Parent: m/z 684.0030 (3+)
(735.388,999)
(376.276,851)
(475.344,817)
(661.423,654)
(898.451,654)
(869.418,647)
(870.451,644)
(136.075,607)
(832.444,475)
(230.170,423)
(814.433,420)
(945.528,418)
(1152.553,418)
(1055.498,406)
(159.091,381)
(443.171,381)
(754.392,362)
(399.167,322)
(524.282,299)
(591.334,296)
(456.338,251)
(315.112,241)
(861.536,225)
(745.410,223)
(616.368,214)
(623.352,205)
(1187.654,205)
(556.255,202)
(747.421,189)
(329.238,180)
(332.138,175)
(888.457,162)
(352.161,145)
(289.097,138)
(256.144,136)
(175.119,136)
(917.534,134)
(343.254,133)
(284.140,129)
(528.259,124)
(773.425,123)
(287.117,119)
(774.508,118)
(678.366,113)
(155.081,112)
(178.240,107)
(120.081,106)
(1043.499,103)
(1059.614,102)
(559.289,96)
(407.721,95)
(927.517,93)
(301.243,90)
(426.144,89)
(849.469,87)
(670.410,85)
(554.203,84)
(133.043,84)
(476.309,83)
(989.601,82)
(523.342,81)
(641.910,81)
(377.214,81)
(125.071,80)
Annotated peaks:
* 175.12 = y(1) +R
* 377.21 = y(3) +TT
* 524.28 = y(4) +F
* 623.35 = y(5) +V
* 754.39 = y(6) +M
* 869.42 = y(7) +D
* 1055.50 = y(8) +W
* 1152.55 = y(9) +P
* 329.24 = b(1) +[TMT6plex]-V
* 476.31 = b(2) +F
* 591.33 = b(3) +D
* 678.37 = b(4) +S
* 735.39 = b(5) +G
* 898.45 = b(6) +Y
* 301.24 = a(1)
* 870.45 = a(6)
* 399.17 = PWD internal
* 120.08 = immonium F
* 136.08 = immonium Y
* 159.09 = immonium W
* 230.17 = whole tag
Peptide: [TMT6plex]-VFDSGYPWDMVFTTR 0.99
Mods: a TMT 6/10/11-plex tag on the N-terminus
Molecular formula: C93[13C]4H137N20[15N]O26S
Monoisotopic mass: 2048.9869 Da
Mass error: +0.1 ppm
Explained intensity: 46%
Cleavages seen: 13 of 14
Source protein: Dimethylaniline monooxygenase [N-oxide-forming] (FMO1, A0ABI7WAA9)
Protein positions: 224-238
Protein's organism: Felis catus
Residues the ladder does not order: none

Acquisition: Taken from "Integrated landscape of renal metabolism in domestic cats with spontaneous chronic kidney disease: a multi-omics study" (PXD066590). Sample organism: Felis catus. Recorded for this sample: material: kidney medulla. The sample was digested using trypsin. Recorded on Orbitrap Fusion Lumos.